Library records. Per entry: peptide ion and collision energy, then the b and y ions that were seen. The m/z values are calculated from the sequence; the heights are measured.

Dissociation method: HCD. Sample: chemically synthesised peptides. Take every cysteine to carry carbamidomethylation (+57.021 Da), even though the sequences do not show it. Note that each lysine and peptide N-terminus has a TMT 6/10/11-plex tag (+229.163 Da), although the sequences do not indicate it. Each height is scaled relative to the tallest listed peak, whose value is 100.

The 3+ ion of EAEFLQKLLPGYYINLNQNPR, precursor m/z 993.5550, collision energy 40
[
175.119 : 9% (y1)
272.172 : 22% (y2)
359.213 : 35% (b1)
386.215 : 6% (y3)
430.250 : 17% (b2)
514.273 : 6% (y4)
559.292 : 52% (b3)
566.299 : 6% (y9 2+)
628.316 : 8% (y5)
652.884 : 100% (b7 2+)
706.361 : 45% (b4)
709.426 : 60% (b8 2+)
741.400 : 11% (y6)
765.968 : 38% (b9 2+)
819.445 : 29% (b5)
843.006 : 8% (b11 2+)
855.443 : 15% (y7)
924.537 : 7% (b12 2+)
947.504 : 32% (b6)
968.527 : 13% (y8)
1006.069 : 5% (b13 2+)
1016.581 : 2% (y15 2+)
1062.611 : 2% (b14 2+)
1080.610 : 2% (y16 2+)
1119.632 : 6% (b15 2+)
1131.591 : 14% (y9)
1294.654 : 7% (y10)
1304.761 : 7% (b7)
1310.726 : 1% (y20 2+)
1351.675 : 11% (y11)
1402.773 : 1% (b20 2+)
1417.846 : 4% (b8)
1448.728 : 85% (y12)
1530.930 : 2% (b9)
1561.812 : 14% (y13)
1674.896 : 7% (y14)
]

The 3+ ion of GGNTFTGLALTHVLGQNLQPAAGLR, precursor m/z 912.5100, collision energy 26
[
175.119 : 9% (y1)
288.203 : 3% (y2)
345.224 : 4% (y3)
584.352 : 48% (y6)
700.380 : 60% (b12 2+)
712.410 : 18% (y7)
737.418 : 20% (y14 2+)
749.914 : 100% (b13 2+)
787.942 : 9% (y15 2+)
806.456 : 74% (b14 2+)
825.494 : 9% (y8)
834.967 : 18% (b15 2+)
844.484 : 5% (y16 2+)
864.441 : 8% (b7)
898.996 : 14% (b16 2+)
939.537 : 9% (y9)
956.018 : 13% (b17 2+)
977.525 : 4% (b8)
1012.560 : 16% (b18 2+)
1048.562 : 8% (b9)
1067.596 : 12% (y10)
1076.589 : 42% (b19 2+)
1124.617 : 39% (y11)
1160.634 : 6% (b21 2+)
1161.646 : 11% (b10)
1196.153 : 4% (b22 2+)
1237.701 : 42% (y12)
1262.694 : 13% (b11)
1281.206 : 4% (b24 2+)
1336.770 : 8% (y13)
1473.828 : 5% (y14)
]

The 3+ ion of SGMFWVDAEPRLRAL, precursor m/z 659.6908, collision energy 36
[
132.102 : 3% (y1)
203.139 : 2% (y2)
317.202 : 5% (b1)
359.240 : 3% (y3)
363.243 : 99% (y6 2+)
374.224 : 5% (b2)
463.283 : 100% (y8 2+)
472.324 : 7% (y4)
505.264 : 27% (b3)
520.796 : 2% (y9 2+)
570.330 : 2% (y10 2+)
652.333 : 62% (b4)
663.370 : 3% (y11 2+)
725.478 : 9% (y6)
736.904 : 3% (y12 2+)
830.935 : 3% (y14 2+)
838.412 : 26% (b5)
925.558 : 4% (y8)
937.480 : 5% (b6)
1040.585 : 3% (y9)
1052.507 : 30% (b7)
1139.653 : 2% (y10)
1252.587 : 5% (b9)
]

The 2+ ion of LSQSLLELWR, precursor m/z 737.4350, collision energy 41
[
175.119 : 100% (y1)
343.254 : 47% (b1)
361.198 : 21% (y2)
415.250 : 1% (y6 2+)
430.286 : 27% (b2)
474.282 : 54% (y3)
558.345 : 29% (b3)
566.311 : 2% (y9 2+)
603.325 : 11% (y4)
645.377 : 75% (b4)
716.409 : 11% (y5)
758.461 : 86% (b5)
829.493 : 9% (y6)
871.545 : 49% (b6)
916.525 : 19% (y7)
1000.588 : 75% (b7)
1044.584 : 10% (y8)
1113.672 : 13% (b8)
1131.616 : 49% (y9)
]

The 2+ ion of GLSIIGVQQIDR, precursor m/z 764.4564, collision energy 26
[
175.119 : 100% (y1)
287.192 : 10% (b1)
290.146 : 3% (y2)
400.276 : 27% (b2)
403.230 : 3% (y3)
487.308 : 17% (b3)
531.289 : 3% (y4)
600.392 : 34% (b4)
659.347 : 9% (y5)
713.476 : 43% (b5)
758.416 : 5% (y6)
770.497 : 15% (b6)
815.437 : 32% (y7)
869.566 : 27% (b7)
928.521 : 29% (y8)
997.624 : 16% (b8)
1041.605 : 11% (y9)
1125.683 : 12% (b9)
1128.637 : 27% (y10)
1238.767 : 7% (b10)
1241.721 : 8% (y11)
1353.794 : 65% (b11)
]

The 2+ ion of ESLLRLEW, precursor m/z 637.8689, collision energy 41
[
205.097 : 17% (y1)
334.140 : 3% (y2)
359.213 : 24% (b1)
414.761 : 37% (b5 2+)
446.245 : 36% (b2)
471.303 : 6% (b6 2+)
535.824 : 17% (b7 2+)
559.329 : 100% (b3)
603.325 : 7% (y4)
672.413 : 44% (b4)
716.409 : 6% (y5)
829.493 : 7% (y6)
916.525 : 44% (y7)
]